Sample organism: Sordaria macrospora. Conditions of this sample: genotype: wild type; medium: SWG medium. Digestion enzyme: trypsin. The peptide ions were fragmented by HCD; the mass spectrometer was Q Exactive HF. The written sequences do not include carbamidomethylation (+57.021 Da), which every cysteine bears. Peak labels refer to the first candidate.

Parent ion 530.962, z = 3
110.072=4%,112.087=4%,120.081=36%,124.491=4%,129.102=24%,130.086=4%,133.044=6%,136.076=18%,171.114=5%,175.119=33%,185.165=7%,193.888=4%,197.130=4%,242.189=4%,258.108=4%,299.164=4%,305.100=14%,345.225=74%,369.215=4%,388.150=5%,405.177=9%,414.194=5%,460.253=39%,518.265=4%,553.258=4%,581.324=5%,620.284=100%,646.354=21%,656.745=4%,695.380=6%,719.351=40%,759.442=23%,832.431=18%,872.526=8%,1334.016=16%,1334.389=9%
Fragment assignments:
* 175.119 = y1 +R
* 345.225 = y3 +GI
* 460.253 = y4 +N[Deamidated]
* 620.284 = y5 +C
* 719.351 = y6 +V
* 832.431 = y7 +L
* 242.189 = b2 +LK
* 646.354 = b5 +QEF
* 759.442 = b6 +I
* 872.526 = b7 +L
* 171.114 = internal GI
* 258.108 = internal QE
* 405.177 = internal QEF
* 518.265 = internal QEFI
* 112.087 = Imm-R-NH3
* 120.081 = Imm-F
* 133.044 = Imm-C(cam)
ID: LKQEFILVCN[Deamidated]GIR
Chance of being right: 99%
Mods: deamidation on N10 | Molecular formula: C71H119N19O20S | Theoretical neutral mass: 1589.8599 Da | Matched intensity: 75% | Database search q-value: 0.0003 | Stretches of unproven order: L1-K2, Q3-F5, G11-I12